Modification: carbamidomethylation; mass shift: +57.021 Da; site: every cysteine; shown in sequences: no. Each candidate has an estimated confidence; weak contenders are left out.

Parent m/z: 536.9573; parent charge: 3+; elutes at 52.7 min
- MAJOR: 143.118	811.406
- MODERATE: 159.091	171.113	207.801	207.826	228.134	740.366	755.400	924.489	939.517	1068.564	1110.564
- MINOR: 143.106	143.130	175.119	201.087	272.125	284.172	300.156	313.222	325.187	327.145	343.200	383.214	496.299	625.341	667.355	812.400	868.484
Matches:
  LGGIGTWLADEIAHR (99%)
PTMs: none | Theoretical neutral mass: 1607.8420 Da | Precursor error: +5.0 ppm | Explained intensity: 64% | Bond coverage: 10 of 14 | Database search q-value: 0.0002 | Protein: Pyrophosphate--fructose 6-phosphate 1-phosphotransferase (pfp, Q9AGC0) | Protein positions: 245-259 | Organism: Amycolatopsis mediterranei | Precursor neutral mass: 1607.850 Da | Order not fixed by the main ion series: L1-G2, I4-T6, A13-H14
Peak annotations: 143.12 a2, 159.09 Imm-W, 171.11 b2, 175.12 y1, 228.13 b3, 383.21 y3, 496.30 y4, 625.34 y5, 667.36 b7-H2O, 740.37 y6, 811.41 y7, 924.49 y8, 1110.56 y9
Likely interfering peptide: GIEAAVEAITEQLHK/3 at m/z 536.96, with 284.17 y2, 300.16 b3, 755.40 y6, 868.48 y7, 1068.56 y9

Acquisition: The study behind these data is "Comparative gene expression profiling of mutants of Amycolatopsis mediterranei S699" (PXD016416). The analysed material came from Amycolatopsis mediterranei S699. Recorded for this sample: material: cells. Cleaved with trypsin. Instrument: Q Exactive.